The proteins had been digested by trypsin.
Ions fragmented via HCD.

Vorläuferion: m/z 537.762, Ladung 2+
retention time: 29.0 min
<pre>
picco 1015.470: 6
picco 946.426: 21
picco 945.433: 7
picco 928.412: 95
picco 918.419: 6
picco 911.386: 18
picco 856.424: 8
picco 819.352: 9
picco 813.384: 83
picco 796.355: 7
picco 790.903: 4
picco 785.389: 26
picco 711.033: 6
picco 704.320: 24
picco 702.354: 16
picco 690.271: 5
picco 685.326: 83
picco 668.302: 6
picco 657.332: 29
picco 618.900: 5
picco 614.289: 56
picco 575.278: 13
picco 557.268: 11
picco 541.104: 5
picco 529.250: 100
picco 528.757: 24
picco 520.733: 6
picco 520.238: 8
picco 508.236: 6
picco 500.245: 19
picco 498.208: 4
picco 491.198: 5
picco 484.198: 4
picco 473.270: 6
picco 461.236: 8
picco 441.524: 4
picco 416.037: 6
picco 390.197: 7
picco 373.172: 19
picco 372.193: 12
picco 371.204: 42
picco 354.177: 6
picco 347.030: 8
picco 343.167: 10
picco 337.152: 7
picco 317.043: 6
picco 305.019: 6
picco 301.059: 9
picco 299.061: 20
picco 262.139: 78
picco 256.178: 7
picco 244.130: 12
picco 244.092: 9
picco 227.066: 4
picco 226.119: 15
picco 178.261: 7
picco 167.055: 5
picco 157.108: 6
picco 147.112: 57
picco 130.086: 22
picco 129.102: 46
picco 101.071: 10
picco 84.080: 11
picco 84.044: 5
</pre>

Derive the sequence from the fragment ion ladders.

The precursor appears at m/z 537.762 with charge 2+; its neutral mass is 1073.509 Da.

y ions read from the C-terminal end; the starting point is water plus a proton (19.018):
y1 147.112: +128.094 = K
y2 262.139: +115.027 = D
y3 390.197: +128.058 = Q
y4 461.236: +71.039 = A
y 575.278: +114.042 = a gap consistent with N, or G + G
y 704.320: +129.042 = E
y 819.352: +115.032 = D
y 918.419: +99.067 = V
The last y ion falls 156.10 short of MH+, which corresponds to R

b ladder, starting at 1.007 for a proton, read from the N-terminus:
b2 256.178: +255.171 = possibly R + V
b3 371.204: +115.026 = D
b4 500.245: +129.041 = E
b5 557.268: +57.023 = G
b6 614.289: +57.021 = G
b7 685.326: +71.037 = A
b8 813.384: +128.058 = Q
b9 928.412: +115.028 = D
Mass difference, last b ion to MH+ minus H2O: 128.09 = K

Calculated mass 1073.510 Da; matched peptide RVDEGGAQDK.

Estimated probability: 0.99
Matched peaks: 84.044 (imm. E-H2O), 84.080 (imm. K-NH3), 101.071 (imm. Q), 129.102 (y1-H2O), 130.086 (y1-NH3), 147.112 (y1), 244.092 (internal QD), 244.130 (y2-H2O), 256.178 (b2), 262.139 (y2), 343.167 (b7²⁺), 354.177 (b3-NH3), 371.204 (b3), 373.172 (y3-NH3), 390.197 (y3), 461.236 (y4), 500.245 (b4), 528.757 (prec-H2O²⁺), 529.250 (prec-NH3²⁺), 557.268 (b5), 575.278 (y6), 614.289 (b6), 657.332 (a7), 668.302 (b7-NH3), 685.326 (b7), 704.320 (y7), 785.389 (a8), 796.355 (b8-NH3), 813.384 (b8), 819.352 (y8), 911.386 (b9-NH3), 918.419 (y9), 928.412 (b9)